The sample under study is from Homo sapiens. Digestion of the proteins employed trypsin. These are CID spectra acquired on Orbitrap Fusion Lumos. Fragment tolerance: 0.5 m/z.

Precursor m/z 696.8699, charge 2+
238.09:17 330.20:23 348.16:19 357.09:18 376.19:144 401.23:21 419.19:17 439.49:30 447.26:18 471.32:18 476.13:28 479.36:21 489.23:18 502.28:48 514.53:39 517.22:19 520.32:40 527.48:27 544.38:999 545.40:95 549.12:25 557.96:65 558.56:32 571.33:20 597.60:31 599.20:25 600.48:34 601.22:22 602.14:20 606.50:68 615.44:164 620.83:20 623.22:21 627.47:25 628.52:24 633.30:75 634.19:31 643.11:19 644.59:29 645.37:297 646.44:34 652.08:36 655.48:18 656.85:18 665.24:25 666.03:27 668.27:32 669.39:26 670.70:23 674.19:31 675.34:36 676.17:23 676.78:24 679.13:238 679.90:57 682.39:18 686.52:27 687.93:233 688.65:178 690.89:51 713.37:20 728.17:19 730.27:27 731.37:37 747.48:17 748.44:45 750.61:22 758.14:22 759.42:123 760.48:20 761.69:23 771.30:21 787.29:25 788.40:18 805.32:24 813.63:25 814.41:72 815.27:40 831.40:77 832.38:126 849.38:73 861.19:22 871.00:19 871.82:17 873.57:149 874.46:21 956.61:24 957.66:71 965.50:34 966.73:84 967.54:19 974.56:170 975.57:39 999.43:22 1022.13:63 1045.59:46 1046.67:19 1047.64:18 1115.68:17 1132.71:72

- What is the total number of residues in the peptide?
  Its length is 11 residues.

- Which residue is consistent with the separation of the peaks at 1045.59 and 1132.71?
  The gap equals 87.12 and corresponds to serine (S), which has a residue mass of 87.03.

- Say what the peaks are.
  376.19 y1 | 544.38 y3 | 645.37 y4 | 759.42 y5 | 873.57 y6 | 974.56 y7 | 1045.59 y8 | 1132.71 y9 | 615.44 y10^2 | 520.32 b5 | 748.44 b7 | 849.38 b8 | 627.47 y4-H2O | 956.61 y7-H2O | 330.20 b3-H2O | 401.23 b4-H2O | 502.28 b5-H2O | 730.27 b7-H2O | 731.37 b7-NH3 | 831.40 b8-H2O | 832.38 b8-NH3 | 999.43 b10-H2O | 687.93 parent-H2O^2 | 688.65 parent-NH3^2 | 545.40 y3 isotope | 646.44 y4 isotope | 760.48 y5 isotope | 874.46 y6 isotope | 975.57 y7 isotope | 1046.67 y8 isotope

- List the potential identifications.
  YPSATNNTPAK[TMT6plex]
How sure: secure, 99%

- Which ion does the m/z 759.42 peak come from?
  The peak at m/z 759.42 comes from y5, that is, the last 5 residues (NTPAK), charge 1+.

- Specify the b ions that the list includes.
  b5, b7 and b8.

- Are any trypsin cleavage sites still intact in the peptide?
  No, none.